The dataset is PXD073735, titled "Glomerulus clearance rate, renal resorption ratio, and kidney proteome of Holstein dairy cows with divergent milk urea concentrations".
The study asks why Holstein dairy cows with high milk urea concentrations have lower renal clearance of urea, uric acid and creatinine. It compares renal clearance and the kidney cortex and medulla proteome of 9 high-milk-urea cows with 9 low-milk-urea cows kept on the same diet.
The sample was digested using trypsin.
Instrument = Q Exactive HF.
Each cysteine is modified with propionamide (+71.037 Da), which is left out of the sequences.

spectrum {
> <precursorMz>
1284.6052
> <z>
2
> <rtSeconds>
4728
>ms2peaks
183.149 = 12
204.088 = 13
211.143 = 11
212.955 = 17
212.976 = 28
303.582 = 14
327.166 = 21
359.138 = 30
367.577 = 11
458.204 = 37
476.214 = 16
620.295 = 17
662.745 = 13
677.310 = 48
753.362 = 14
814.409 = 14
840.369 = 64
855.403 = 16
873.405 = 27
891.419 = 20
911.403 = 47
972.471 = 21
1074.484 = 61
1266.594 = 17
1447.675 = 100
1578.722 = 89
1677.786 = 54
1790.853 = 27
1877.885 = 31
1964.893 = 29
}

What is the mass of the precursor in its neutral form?
2567.196 Da; that is (m/z − 1.00728) times 2.

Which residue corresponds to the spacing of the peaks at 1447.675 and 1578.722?
The gap comes to 131.047. The residue that fits is methionine (M), residue mass 131.040.

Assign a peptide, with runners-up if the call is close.
SAMSVQSSLVMYPIYAYGSEEQK [high]

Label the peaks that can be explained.
1447.675 -> y12+ | 1578.722 -> y13+ | 840.369 -> y7+ | 1074.484 -> y9+ | 1677.786 -> y14+ | 677.310 -> y6+ | 911.403 -> y8+ | 458.204 -> b5-H2O+ | 1877.885 -> y16+ | 359.138 -> b4-H2O+ | 1964.893 -> y17+ | 1790.853 -> y15+ | 873.405 -> b9-H2O+ | 972.471 -> b10-H2O+ | 891.419 -> b9+ | 620.295 -> y5+ | 1266.594 -> b12-H2O+ | 476.214 -> b5+ | 183.149 -> int PI-CO | 211.143 -> int PI

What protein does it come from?
Glutaryl-CoA dehydrogenase, mitochondrial (GCDH, Q2KHZ9), residues 139 to 161.

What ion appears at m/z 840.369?
The ion y7+ gives the peak at m/z 840.369; it corresponds to the last 7 residues (YGSEEQK), charge 1+.

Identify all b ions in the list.
b5 and b9.